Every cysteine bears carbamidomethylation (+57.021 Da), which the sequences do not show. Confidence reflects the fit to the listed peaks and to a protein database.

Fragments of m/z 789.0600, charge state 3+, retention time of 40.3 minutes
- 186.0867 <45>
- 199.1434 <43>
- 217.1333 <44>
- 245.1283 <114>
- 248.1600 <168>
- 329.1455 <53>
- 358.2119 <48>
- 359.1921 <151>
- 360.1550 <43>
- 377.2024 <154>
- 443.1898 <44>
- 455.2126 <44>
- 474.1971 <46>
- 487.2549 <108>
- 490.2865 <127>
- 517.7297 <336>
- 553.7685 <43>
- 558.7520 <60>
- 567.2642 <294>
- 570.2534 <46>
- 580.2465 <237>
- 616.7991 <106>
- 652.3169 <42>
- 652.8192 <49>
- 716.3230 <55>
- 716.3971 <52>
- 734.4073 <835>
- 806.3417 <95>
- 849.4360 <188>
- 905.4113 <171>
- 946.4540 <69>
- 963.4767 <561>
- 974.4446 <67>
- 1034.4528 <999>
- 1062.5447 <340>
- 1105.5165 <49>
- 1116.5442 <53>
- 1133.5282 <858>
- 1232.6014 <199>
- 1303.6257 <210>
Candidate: NAQEHPEVEVVAVNDPFIETK, 0.99
Calculated mass: 2364.1598 Da
Intensity explained: 93%
Order not fixed by the main ion series: N1-A2, Q3-E4, P6-E7, P16-F17, T20-K21
What each peak is: b9 1034.45, b10 1133.53, y6 734.41, y8 963.48, y9 1062.54, b9(2+) 517.73, b10(2+) 567.26, b5 580.25, b12 1303.63, y7 849.44, b8 905.41, y2 248.16, y3 377.20, y3-H2O 359.19, y4 490.29, internal-PF 245.13, internal-PFIE 487.25, b11(2+) 616.80, b7 806.34, y8-NH3 946.45, b10-NH3(2+) 558.75, internal-AQE 329.15, y6-H2O 716.40, b12(2+)+i 652.82, internal-PFI 358.21, internal-NDPF 474.20, b2 186.09, b4 443.19, internal-PEVE 455.21, internal-PF-CO 217.13, internal-VV 199.14, internal-DPF 360.16, b12(2+) 652.32

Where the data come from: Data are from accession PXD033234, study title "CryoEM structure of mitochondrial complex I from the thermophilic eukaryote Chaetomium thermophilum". The sample material stems from Thermochaetoides thermophila. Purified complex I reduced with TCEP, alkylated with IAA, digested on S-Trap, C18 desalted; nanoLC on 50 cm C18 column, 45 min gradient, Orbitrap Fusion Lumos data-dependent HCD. Sample details: material: purified mitochondrial complex I. enzyme=trypsin. Mass spectrometer: Orbitrap Fusion Lumos. Fragmentation method: HCD.